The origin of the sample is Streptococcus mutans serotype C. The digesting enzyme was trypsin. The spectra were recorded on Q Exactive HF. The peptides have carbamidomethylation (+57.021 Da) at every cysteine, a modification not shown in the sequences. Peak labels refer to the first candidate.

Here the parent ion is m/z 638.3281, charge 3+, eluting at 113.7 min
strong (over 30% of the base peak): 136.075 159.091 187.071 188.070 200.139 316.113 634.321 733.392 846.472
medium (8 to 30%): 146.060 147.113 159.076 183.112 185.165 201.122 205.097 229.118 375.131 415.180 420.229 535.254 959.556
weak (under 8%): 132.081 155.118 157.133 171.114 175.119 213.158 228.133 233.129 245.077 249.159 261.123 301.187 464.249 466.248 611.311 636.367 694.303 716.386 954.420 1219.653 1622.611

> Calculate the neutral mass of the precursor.
By the relation M = (m/z − 1.00728) × 3, M is 1911.962 Da.

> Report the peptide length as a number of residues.
Number of residues: 16.

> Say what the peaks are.
147.113 (y1 +K), 420.229 (y3 +CL), 535.254 (y4 +D), 634.321 (y5 +V), 733.392 (y6 +V), 846.472 (y7 +L), 959.556 (y8 +I), 228.133 (b2 +NI), 694.303 (b6), 954.420 (b8 +PY), 200.139 (a2), 301.187 (a3), 375.131 (int(VDC)), 136.075 (Imm-Y)

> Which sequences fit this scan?
NITSDYPYILVVDCLK
Probability: 99%

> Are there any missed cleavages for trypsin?
Count: 0.

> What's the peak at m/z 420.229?
m/z: 420.229 | Ion: y3 | Description: the last 3 residues (CLK), charge 1+

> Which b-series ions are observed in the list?
b2, b6 and b8.